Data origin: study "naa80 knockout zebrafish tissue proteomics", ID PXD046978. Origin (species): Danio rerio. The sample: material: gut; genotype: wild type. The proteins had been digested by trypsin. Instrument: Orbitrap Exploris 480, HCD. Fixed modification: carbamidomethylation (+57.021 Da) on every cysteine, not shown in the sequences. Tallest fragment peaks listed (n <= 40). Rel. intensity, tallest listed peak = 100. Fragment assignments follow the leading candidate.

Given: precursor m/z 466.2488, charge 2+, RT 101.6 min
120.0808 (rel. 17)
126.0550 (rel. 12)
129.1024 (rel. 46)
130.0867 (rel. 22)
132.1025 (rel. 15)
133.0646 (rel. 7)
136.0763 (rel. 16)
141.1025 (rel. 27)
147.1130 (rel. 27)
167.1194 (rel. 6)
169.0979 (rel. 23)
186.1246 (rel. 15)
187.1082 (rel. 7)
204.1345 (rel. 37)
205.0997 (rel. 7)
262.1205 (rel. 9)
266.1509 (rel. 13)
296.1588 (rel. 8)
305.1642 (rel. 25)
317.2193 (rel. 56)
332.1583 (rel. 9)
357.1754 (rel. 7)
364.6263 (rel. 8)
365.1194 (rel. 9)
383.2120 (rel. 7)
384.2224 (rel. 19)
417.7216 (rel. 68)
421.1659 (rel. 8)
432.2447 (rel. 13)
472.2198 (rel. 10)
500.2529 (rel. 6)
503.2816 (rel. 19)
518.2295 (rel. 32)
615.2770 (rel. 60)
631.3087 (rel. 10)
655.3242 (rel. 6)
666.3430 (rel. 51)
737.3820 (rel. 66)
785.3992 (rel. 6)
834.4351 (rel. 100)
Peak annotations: y1 at 147.11; y2 at 204.13; y3 at 317.22; y4 at 432.24; y5 at 503.28; y6 at 666.34; y7 at 737.38; y8 at 834.44; y8++ at 417.72; b3 at 266.15; b5 at 500.25; b6 at 615.28; y1-H2O at 129.10; y1-NH3 at 130.09; y2-H2O at 186.12; y2-NH3 at 187.11; a2 at 167.12; PA-CO internal at 141.10; PA internal at 169.10; PAY internal at 332.16; ADLG internal at 357.18; PAYADL internal at 631.31; imm. Y at 136.08
Best candidate: PPAYADLGK (99%)
Modified residues: none
Formula: C43H66N10O13
Theoretical neutral mass: 930.4811 Da
Mass error: +2.1 ppm
Matched intensity: 78%
Residues the ladder does not order: none